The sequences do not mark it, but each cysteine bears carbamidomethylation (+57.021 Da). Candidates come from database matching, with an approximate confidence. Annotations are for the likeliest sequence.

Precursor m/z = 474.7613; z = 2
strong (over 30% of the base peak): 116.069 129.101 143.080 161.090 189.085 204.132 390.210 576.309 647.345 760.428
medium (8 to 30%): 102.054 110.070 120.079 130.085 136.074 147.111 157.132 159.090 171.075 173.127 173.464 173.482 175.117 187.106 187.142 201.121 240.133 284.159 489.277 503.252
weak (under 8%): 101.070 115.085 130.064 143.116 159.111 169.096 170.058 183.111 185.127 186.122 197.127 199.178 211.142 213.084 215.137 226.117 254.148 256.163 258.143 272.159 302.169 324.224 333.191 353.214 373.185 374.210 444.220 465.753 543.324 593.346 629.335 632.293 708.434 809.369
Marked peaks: 147.11 y1 | 204.13 y2 | 390.21 y3 | 489.28 y4 | 576.31 y5 | 647.35 y6 | 760.43 y7 | 189.09 b2 | 302.17 b3 | 129.10 y1-H2O | 130.09 y1-NH3 | 186.12 y2-H2O | 187.11 y2-NH3 | 373.19 y3-NH3 | 629.34 y6-H2O | 171.08 b2-H2O | 284.16 b3-H2O | 161.09 a2 | 465.75 precursor-H2O++ | 157.13 int(IA-CO) | 185.13 int(IA) | 187.14 int(TI-CO) | 197.13 int(TI-H2O) | 215.14 int(TI) | 240.13 int(ASV-H2O) | 254.15 int(IAS-H2O) | 258.14 int(ASV) | 272.16 int(IAS) | 444.22 int(ASVW) | 159.09 W immonium
Candidate sequences:
1. STIASVWGK - 99%
Modifications: none | Formula: C43H69N11O13 | Error: +0.4 ppm | Backbone bonds with an ion: 7 of 8

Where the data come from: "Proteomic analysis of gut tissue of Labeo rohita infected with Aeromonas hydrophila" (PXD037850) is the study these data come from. The specimen is from Labeo rohita. Sample details: material: intestine tissue; treatment: vehicle (PBS injection); time: 48 hours post infection. The peptides result from digestion with trypsin. Instrument and fragmentation method: Orbitrap Fusion, HCD.